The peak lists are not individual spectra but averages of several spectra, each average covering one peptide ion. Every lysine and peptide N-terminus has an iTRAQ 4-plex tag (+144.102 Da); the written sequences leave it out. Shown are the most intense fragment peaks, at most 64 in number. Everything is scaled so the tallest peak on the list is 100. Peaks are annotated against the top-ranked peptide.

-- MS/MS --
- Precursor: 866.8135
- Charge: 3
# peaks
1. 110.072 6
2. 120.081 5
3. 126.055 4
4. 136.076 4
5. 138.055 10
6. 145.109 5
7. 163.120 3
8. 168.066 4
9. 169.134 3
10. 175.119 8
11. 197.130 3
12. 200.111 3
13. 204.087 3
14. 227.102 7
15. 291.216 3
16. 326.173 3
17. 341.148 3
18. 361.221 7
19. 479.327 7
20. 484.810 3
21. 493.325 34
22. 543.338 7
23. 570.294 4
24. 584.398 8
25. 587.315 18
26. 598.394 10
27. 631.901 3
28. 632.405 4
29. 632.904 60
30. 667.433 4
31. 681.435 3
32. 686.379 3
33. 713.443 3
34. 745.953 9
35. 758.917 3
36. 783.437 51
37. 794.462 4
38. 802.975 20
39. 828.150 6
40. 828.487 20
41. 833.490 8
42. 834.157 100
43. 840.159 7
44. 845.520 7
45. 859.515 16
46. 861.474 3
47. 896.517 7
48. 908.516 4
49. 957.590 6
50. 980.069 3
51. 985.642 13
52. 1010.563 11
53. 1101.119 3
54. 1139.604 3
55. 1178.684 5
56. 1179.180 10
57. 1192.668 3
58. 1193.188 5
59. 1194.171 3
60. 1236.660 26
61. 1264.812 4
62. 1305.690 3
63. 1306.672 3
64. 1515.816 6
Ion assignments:
mz,ion
145.109,whole tag
169.134,int. PV-CO
175.119,y1
197.130,int. PV
227.102,int. PE
326.173,int. VPE
341.148,int. PEN
361.221,y3
484.810,b6-NH3^2+
493.325,b6^2+
543.338,b3
587.315,y5
598.394,b8^2+
632.904,b9-H3PO4^2+
681.435,b10-H3PO4^2+
686.379,y6
713.443,b5
745.953,b11-H3PO4^2+
783.437,y7
802.975,b12-H3PO4^2+
834.157,parent-H3PO4^3+
859.515,b13-H3PO4^2+
896.517,y8
985.642,b6
1010.563,y9
1139.604,y10
1236.660,y11
1305.690,y12-H3PO4
1306.672,y12-H3PO4 isotope
1515.816,y14-H3PO4
Proposed peptide: RLEGLKPLS[Phospho]PENLPVPEVSR - 99%
Monoisotopic mass: 2597.4186 Da
Species: Mus musculus

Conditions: Sample organism: Mus musculus. MS2 fragmentation method: HCD.